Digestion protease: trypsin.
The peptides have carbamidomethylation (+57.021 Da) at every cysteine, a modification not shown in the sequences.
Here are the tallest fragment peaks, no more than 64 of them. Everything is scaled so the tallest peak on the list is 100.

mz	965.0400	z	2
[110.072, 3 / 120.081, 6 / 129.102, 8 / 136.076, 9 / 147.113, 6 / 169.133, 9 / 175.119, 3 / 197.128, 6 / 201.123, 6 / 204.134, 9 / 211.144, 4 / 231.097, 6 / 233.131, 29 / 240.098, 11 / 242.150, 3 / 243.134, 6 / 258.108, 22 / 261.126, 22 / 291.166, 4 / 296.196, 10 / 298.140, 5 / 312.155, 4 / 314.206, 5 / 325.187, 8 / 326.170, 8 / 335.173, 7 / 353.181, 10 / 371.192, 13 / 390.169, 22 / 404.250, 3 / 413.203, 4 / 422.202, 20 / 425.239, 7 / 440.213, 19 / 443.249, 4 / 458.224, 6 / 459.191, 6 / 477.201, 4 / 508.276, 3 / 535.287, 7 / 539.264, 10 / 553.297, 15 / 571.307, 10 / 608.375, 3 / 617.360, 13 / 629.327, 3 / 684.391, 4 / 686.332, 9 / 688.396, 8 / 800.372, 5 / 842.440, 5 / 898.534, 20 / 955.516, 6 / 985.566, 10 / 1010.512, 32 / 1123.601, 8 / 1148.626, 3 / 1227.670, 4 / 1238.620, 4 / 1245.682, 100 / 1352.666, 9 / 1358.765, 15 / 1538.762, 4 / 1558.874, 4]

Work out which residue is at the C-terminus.
K, lysine.

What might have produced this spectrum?
EQISLLPYSPLAGGVLSGK
How sure: secure
Not ruled out: none found

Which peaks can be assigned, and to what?
1245.682 = y13+; 258.108 = b2+; 898.534 = y10+; 440.213 = b4-H2O+; 553.297 = b5-H2O+; 1358.765 = y14+; 371.192 = b3+; 617.360 = y7+; 240.098 = b2-H2O+; 985.566 = y11+; 353.181 = b3-H2O+; 571.307 = b5+; 296.196 = ISL-H2O internal; 136.076 = immonium Y; 204.134 = y2+; 688.396 = y8+; 129.102 = y1-H2O+; 201.123 = IS internal; 147.113 = y1+; 458.224 = b4+; 314.206 = ISL internal; 211.144 = LP internal; 1558.874 = y16+; 291.166 = y3+; 1227.670 = y13-H2O+; 684.391 = b6+; 629.327 = PYSPLA internal; 1148.626 = y12+; 404.250 = y4+; 242.150 = QI internal

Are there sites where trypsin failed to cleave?
None.

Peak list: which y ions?
y1, y2, y3, y4, y7, y8, y10, y11, y12, y13, y14 and y16.

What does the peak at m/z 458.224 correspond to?
Ion b4+ is the peak at m/z 458.224: the first 4 residues (EQIS), charge 1+.